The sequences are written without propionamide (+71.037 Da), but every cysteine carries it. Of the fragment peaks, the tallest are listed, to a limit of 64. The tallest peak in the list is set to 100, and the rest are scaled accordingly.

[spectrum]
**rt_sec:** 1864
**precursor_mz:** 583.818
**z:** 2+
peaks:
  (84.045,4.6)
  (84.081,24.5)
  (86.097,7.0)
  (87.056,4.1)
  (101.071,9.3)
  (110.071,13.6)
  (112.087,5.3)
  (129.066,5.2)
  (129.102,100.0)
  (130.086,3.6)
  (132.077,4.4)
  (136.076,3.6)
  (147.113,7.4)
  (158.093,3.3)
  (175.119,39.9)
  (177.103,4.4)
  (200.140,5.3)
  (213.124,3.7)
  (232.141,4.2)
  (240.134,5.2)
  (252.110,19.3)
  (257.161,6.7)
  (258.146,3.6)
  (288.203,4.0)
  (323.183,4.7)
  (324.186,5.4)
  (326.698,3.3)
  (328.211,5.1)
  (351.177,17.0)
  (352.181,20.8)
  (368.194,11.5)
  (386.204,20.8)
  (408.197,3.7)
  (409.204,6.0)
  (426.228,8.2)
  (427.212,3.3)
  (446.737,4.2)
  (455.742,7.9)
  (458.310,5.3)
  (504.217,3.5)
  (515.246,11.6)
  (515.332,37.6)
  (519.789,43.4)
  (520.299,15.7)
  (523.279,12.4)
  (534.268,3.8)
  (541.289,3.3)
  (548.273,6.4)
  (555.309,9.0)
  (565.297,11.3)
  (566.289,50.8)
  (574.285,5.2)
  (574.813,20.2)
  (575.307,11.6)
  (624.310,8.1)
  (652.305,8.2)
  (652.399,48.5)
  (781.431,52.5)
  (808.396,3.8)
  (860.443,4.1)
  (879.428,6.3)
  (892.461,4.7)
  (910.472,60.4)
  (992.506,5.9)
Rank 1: GAKEEHGGLIR
Probability correct: 0.99
Other contenders: none
Calculated mass: 1165.6204 Da; Matched intensity: 56%; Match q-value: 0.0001; Source protein: Splicing factor U2AF 65 kDa subunit (U2AF2, P26368); Measured neutral mass: 1165.621 Da
Peak labels: imm(E-H2O) = 84.045, imm(K-NH3) = 84.081, imm(L/I) = 86.097, a2 = 101.071, imm(H) = 110.071, imm(R-NH3) = 112.087, b2 = 129.066, y1-NH3 = 158.093, y1 = 175.119, internal-AK = 200.140, b3-NH3 = 240.134, internal-HGG = 252.110, b3 = 257.161, internal-KE = 258.146, y2 = 288.203, y6^2 = 326.698, b4-H2O = 368.194, b4 = 386.204, y8-H2O^2 = 446.737, y8^2 = 455.742, y4 = 458.310, b5 = 515.246, y5 = 515.332, y9^2 = 519.789, y10^2 = 555.309, precursor-H2O^2 = 574.813, precursor-NH3^2 = 575.307, a6 = 624.310, b6 = 652.305, y7 = 781.431, b9 = 879.428, y8-H2O = 892.461, y8 = 910.472, b10 = 992.506

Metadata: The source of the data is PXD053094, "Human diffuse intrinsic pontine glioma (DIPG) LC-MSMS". Sample from Homo sapiens. Sample conditions: material: anti-Flag immunoprecipitate from whole-cell lysate; extract: Flag affinity pull-down, SDS-PAGE gel bands. The digestion used trypsin. MS/MS on Q Exactive HF, fragmentation by HCD.